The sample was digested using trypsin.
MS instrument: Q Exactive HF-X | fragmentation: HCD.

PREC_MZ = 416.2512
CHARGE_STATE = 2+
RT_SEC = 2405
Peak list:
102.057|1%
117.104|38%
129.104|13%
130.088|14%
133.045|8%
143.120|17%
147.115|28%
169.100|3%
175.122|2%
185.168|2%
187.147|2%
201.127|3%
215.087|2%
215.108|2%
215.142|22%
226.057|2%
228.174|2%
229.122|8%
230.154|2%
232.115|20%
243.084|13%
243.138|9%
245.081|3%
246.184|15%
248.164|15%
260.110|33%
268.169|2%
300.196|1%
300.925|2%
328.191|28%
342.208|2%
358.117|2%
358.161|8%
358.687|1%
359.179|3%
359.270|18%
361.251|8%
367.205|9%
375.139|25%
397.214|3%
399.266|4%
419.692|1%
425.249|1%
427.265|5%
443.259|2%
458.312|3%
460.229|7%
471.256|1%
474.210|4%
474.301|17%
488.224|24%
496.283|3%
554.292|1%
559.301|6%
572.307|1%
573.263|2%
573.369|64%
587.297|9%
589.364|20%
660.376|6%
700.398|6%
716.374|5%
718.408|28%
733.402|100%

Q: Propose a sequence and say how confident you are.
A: {"IEDILTK": "high"}

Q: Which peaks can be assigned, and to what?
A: y(1) 147.12, y(2) 248.16, y(3) 361.25, y(5) 589.36, y(6) 718.41, b(2) 243.14, b(4) 471.26, y(1)-18 129.10, y(1)-17 130.09, y(2)-18 230.15, y(6)-18 700.40, a(2) 215.14, a(4) 443.26, internal DIL 342.21, imm E 102.06
Further peaks fit a co-eluting peptide: VC[Carbamidomethyl]VDLVK, charge 2, m/z 416.74; its peaks: y(2) 246.18, b(2) 260.11, b(3) 359.18, y(3) 359.27, b(4) 474.21, y(4) 474.30, y(5) 573.37, b(5) 587.30, y(6) 733.40